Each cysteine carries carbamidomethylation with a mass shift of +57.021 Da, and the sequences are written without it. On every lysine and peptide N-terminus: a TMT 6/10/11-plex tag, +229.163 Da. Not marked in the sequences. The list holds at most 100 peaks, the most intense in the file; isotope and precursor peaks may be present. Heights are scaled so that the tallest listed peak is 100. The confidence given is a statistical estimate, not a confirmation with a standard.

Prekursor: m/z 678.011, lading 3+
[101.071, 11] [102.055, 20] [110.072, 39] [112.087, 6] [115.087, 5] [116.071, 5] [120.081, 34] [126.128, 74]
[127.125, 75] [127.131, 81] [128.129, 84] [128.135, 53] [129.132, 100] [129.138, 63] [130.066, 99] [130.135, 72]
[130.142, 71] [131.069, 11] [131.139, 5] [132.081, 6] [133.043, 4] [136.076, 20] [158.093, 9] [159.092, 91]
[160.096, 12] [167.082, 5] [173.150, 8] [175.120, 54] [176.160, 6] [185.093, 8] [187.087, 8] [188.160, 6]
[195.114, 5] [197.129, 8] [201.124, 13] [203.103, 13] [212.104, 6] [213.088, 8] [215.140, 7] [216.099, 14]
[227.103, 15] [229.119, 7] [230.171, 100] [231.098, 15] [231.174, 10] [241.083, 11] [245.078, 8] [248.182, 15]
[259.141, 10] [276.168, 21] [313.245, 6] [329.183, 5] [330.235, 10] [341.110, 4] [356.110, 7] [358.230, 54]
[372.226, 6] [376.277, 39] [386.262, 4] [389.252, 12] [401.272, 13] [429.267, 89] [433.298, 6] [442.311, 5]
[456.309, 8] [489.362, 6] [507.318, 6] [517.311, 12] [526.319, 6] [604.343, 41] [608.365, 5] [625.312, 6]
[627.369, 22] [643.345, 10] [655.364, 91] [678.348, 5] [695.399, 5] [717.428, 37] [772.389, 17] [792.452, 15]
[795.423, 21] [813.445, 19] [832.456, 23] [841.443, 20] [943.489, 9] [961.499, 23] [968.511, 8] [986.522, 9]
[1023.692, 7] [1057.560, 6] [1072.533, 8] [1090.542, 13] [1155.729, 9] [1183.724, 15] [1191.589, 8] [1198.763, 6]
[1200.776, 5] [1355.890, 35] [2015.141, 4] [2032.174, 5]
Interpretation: QAPEWTEEDLSQLTR [very high, 99%]
Modifications: only the fixed ones | Formula: C85[13C]4H139N22[15N]O31 | Calculated monoisotopic mass: 2031.0112 Da | Bonds covered: 14 of 14 | Protein: DnaJ homolog subfamily C member 1 (DNAJC1, Q96KC8) | Protein positions: 326-340
Peak labels: immonium Q at 101.071 | immonium E at 102.055 | immonium R-NH3 at 112.087 | reporter at 126.128 | reporter at 127.125 | reporter at 127.131 | reporter at 128.129 | reporter at 128.135 | reporter at 129.132 | reporter at 129.138 | reporter at 130.135 | reporter at 130.142 | reporter at 131.139 | y(1)-NH3+ at 158.093 | immonium W at 159.092 | immonium W isotope at 160.096 | y(1)+ at 175.120 | internal LT-H2O at 197.129 | internal LS at 201.124 | internal TE-CO at 203.103 | internal TE-H2O at 213.088 | internal LT at 215.140 | internal SQ at 216.099 | internal PE at 227.103 | internal DL at 229.119 | tag ion at 230.171 | internal TE at 231.098 | tag ion isotope at 231.174 | internal ED at 245.078 | y(2)-NH3+ at 259.141 | y(2)+ at 276.168 | internal LSQ at 329.183 | a(1)+ at 330.235 | b(1)+ at 358.230 | y(3)-NH3+ at 372.226 | y(3)+ at 389.252 | a(2)+ at 401.272 | b(2)+ at 429.267 | y(4)+ at 517.311 | b(3)+ at 526.319 | y(5)+ at 604.343 | a(4)+ at 627.369 | b(4)+ at 655.364 | y(6)+ at 717.428 | a(5)+ at 813.445 | y(7)+ at 832.456 | b(5)+ at 841.443 | y(8)-H2O+ at 943.489 | y(8)+ at 961.499 | y(9)-H2O+ at 1072.533 | y(9)+ at 1090.542 | y(10)+ at 1191.589

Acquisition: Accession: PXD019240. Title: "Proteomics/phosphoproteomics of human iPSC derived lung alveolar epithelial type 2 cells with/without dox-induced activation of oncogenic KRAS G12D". The sample was obtained from Homo sapiens. Experimental condition: strain: iPSC line with NKX2-1 GFP and SFTPC tdTomato reporters; material: iPSC-derived alveolar epithelial type 2 cells; genotype: doxycycline-inducible KRAS G12D in AAVS1; extract: whole proteome; tmt mix: doxycycline vs vehicle. Digestion enzyme: trypsin. The measurements were made on Q Exactive HF-X. Processing: isotope clusters collapsed and converted to charge 1; other peaks left as measured.